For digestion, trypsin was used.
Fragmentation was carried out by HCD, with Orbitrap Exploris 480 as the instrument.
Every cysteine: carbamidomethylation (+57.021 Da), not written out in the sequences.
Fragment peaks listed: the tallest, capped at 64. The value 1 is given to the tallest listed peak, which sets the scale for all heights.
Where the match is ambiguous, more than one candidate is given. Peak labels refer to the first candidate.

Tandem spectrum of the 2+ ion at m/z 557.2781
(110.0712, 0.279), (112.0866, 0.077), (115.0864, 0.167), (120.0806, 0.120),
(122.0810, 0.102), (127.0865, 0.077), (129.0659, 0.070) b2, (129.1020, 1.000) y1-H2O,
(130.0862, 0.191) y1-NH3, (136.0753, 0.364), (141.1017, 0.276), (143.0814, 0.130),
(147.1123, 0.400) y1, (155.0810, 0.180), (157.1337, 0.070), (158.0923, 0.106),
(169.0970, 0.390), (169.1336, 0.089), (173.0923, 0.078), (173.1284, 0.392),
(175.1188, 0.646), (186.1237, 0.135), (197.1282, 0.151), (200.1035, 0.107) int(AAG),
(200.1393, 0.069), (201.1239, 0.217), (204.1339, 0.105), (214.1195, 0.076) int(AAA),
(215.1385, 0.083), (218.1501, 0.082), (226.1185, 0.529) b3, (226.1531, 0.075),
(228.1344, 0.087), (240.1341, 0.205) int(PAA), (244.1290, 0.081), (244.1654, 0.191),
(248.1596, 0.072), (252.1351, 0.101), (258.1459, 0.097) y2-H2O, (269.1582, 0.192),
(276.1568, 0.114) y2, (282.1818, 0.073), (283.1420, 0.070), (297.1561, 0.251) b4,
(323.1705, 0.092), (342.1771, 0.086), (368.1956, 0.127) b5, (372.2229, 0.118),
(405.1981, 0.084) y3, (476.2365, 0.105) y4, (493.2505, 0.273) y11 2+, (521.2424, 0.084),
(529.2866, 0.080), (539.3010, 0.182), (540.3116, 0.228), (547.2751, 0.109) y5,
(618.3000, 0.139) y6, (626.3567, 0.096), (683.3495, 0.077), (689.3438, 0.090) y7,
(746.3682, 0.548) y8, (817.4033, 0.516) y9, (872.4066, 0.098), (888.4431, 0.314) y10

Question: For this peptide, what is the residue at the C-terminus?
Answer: Lysine, K.

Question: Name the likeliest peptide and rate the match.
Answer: AGPAAGAAAAEEK
Confidence in the match: 99%

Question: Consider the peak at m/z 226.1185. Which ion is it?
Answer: The m/z 226.1185 peak is b3, meaning the first 3 residues (AGP), charge 1+.

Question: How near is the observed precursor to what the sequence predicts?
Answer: Taking 557.2804 as the calculated m/z, the error equals -4.1 ppm.